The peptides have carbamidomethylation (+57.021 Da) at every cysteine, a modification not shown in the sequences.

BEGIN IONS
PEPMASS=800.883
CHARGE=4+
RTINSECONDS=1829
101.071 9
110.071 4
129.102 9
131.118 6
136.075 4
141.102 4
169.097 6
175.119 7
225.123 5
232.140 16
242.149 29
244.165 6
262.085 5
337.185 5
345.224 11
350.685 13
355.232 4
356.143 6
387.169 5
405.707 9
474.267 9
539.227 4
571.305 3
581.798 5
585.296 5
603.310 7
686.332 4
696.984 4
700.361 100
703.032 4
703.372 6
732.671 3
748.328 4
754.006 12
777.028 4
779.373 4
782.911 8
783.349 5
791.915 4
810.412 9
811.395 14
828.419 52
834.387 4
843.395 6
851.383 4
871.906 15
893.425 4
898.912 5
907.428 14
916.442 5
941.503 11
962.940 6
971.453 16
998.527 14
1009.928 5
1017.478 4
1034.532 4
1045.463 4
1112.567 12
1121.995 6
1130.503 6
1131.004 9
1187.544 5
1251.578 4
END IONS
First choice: IQLGKDNQHQGSYSEGAQM[Oxidation]NGIQPEEIGR, 99%
Mods: oxidation on M19; Calculated monoisotopic mass: 3199.4953 Da; Share of listed intensity explained: 78%; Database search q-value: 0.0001; From protein: General vesicular transport factor p115 (USO1, O60763); Residues whose order the peaks leave open: I1-Q2, G4-H9, G11-E15
Fragment assignments: 700.361 y6, 828.419 y7, 242.149 b2, 971.453 b18²⁺, 232.140 y2, 871.906 b16²⁺, 811.395 y7-NH3, 998.527 y9, 907.428 b17²⁺, 350.685 y6²⁺, 754.006 b21³⁺, 1112.567 y10, 345.224 y3, 941.503 y8, 405.707 y7-H2O²⁺, 1131.004 b21²⁺+i, 810.412 y7-H2O, 474.267 y4, 101.071 immonium Q, 603.310 y5, 175.119 y1, 843.395 b15²⁺, 1121.995 b21-NH3²⁺, 356.143 internal PEE, 1130.503 b21²⁺, 962.940 b18-NH3²⁺, 225.123 b2-NH3, 262.085 internal M[Oxidation]N, 581.798 b10²⁺, 898.912 b17-NH3²⁺, 585.296 y5-H2O, 1034.532 b9, 355.232 b3, 834.387 b23³⁺, 136.075 immonium Y, 696.984 b19³⁺, 110.071 immonium H

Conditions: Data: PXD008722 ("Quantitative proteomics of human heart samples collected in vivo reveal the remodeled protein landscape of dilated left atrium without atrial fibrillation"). Derived from Homo sapiens. Sample conditions: material: right atrium biopsy; clinical group: mitral valve regurgitation; fraction: 2. The proteins had been digested by trypsin. Instrument: Q Exactive (fragmentation by HCD).